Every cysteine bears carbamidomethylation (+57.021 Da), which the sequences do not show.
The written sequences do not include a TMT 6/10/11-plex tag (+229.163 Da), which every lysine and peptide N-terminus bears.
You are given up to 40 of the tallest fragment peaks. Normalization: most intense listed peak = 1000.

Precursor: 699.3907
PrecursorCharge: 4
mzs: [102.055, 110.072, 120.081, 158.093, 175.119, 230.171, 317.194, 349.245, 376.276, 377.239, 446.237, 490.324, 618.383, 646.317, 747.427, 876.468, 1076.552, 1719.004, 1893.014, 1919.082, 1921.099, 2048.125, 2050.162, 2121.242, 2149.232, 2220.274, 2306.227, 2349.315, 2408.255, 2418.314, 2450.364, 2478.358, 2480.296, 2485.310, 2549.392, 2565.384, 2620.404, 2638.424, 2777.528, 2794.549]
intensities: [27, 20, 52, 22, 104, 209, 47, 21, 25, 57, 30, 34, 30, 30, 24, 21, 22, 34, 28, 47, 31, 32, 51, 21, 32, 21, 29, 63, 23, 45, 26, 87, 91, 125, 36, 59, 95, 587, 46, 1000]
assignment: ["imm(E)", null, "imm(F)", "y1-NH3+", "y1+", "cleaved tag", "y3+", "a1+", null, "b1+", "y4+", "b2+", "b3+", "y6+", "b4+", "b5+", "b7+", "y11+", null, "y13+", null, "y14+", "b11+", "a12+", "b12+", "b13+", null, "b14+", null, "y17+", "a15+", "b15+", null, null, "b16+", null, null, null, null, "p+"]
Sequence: FLQEEAEKMKQVAEEAAR
ID confidence: almost certain, 99%
Alternative assignments: none in contention
Modifications: only the fixed ones
Calculated mass: 2793.5304 Da
Error: +1.2 ppm
Protein: Plectin (PLEC, Q15149)
Position in protein: 2402-2419
Taxon: Homo sapiens
Order taken from the database: A6-E7, K8-Q11

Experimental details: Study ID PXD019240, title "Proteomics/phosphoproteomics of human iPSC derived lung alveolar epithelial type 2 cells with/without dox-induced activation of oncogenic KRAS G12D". The sample was sourced from Homo sapiens. Sample conditions: strain: iPSC line with NKX2-1 GFP and SFTPC tdTomato reporters; material: iPSC-derived alveolar epithelial type 2 cells; genotype: doxycycline-inducible KRAS G12D in AAVS1; extract: whole proteome; tmt mix: doxycycline vs vehicle. Proteins were cut into peptides with trypsin. The mass spectrometer was Q Exactive HF-X. Fragments with a clear isotope pattern were recalculated as singly charged ions.